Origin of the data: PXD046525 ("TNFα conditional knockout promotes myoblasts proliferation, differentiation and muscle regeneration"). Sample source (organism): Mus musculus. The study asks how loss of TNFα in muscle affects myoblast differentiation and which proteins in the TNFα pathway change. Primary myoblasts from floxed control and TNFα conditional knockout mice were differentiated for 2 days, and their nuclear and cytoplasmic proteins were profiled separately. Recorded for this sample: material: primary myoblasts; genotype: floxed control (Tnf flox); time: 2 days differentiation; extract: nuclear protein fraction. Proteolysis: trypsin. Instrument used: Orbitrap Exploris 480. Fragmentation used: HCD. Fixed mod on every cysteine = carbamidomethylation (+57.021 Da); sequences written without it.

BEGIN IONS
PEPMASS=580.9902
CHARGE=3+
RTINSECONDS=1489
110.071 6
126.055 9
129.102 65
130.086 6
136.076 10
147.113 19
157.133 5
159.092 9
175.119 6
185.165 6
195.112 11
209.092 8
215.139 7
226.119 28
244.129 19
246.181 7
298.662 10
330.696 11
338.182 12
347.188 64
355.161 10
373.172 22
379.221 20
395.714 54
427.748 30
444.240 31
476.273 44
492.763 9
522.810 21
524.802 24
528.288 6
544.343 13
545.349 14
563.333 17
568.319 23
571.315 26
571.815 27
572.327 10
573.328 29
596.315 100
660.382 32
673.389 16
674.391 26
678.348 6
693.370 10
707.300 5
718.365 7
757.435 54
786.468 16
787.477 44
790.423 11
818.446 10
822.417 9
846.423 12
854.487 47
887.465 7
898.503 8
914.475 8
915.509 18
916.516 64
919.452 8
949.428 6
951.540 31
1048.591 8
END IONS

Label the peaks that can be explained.
175.119 y1; 195.112 int. PP; 298.662 b6^2+; 330.696 y6^2+; 338.182 b7-H2O^2+; 347.188 b7^2+; 379.221 y7^2+; 395.714 b8^2+; 427.748 y8^2+; 444.240 b9^2+; 476.273 y9^2+; 492.763 b10^2+; 524.802 y10^2+; 563.333 y5; 568.319 a6; 573.328 y11^2+; 596.315 b6; 660.382 y6; 693.370 b7; 757.435 y7; 790.423 b8; 854.487 y8; 887.465 b9; 951.540 y9; 1048.591 y10

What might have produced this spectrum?
RSPSPAPPPPPPPPPPR
P(correct): 99%
Likely co-fragmented peptide: DKELEGLQVK (2+, m/z 579.82): 147.113 y1; 244.129 b2; 246.181 y2; 373.172 b3; 544.343 y5; 673.389 y6; 786.468 y7; 915.509 y8